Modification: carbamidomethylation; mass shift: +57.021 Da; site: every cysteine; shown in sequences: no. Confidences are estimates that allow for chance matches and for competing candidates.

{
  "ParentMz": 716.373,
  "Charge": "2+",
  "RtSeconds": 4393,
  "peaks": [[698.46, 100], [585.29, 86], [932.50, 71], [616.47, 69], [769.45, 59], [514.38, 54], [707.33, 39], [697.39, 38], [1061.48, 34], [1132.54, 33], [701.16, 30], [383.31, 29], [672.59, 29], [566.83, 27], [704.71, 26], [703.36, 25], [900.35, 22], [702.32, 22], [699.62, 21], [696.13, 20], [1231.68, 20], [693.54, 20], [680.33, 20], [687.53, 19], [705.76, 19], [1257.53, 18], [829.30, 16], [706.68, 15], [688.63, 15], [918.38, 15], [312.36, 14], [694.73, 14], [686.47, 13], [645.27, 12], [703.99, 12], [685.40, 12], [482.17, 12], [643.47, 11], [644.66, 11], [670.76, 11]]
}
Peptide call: TVVAEYAIAMAHR
Certainty: firm
Chemical formula: C63H102N18O18S
Matched intensity: 63%
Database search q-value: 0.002
Protein's organism: Saccharomyces cerevisiae
Precursor neutral mass: 1430.731 Da
Matched peaks: y2 312.36, y3 383.31, b5-H2O 482.17, y4 514.38, y10 2+ 566.83, y5 585.29, y11 2+ 616.47, b6-H2O 645.27, y6 698.46, y6 M+1 699.62, prec-H2O 2+ 707.33, y7 769.45, b9 918.38, y8 932.50, y9 1061.48, y10 1132.54, y11 1231.68, b12 1257.53

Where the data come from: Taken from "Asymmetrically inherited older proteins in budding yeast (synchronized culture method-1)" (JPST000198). Sample: Saccharomyces cerevisiae. Conditions of this sample: material: mother cells; treatment: alpha-factor synchronization; time: one cell cycle after G1 release; fraction: fraction 15. The enzyme used for digestion was trypsin. Analysis was carried out on LTQ Orbitrap. The fragment scans are low resolution (about ±0.5 m/z).